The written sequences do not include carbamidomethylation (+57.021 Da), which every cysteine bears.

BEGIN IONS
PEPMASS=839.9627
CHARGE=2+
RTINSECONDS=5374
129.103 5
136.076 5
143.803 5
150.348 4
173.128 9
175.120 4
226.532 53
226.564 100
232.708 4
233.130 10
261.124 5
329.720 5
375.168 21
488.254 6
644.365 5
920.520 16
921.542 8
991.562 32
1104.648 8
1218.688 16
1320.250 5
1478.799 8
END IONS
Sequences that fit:
1. VTPYNIAYLQELVR: 0.99
Modifications: none; Elemental formula: C78H123N19O22; Precursor error: +1.1 ppm; Matched intensity: 39%; Bond coverage: 7 of 13; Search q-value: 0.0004
Identified fragments:
- 136.08: Y immonium
- 173.13: a2
- 175.12: y1
- 375.17: int PYN
- 488.25: int PYNI
- 644.37: y5
- 920.52: y7
- 991.56: y8
- 1104.65: y9
- 1218.69: y10
- 1478.80: y12

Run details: The sample is from Fomitopsis pinicola. The protease here was trypsin. MS/MS acquired on Orbitrap Exploris 480.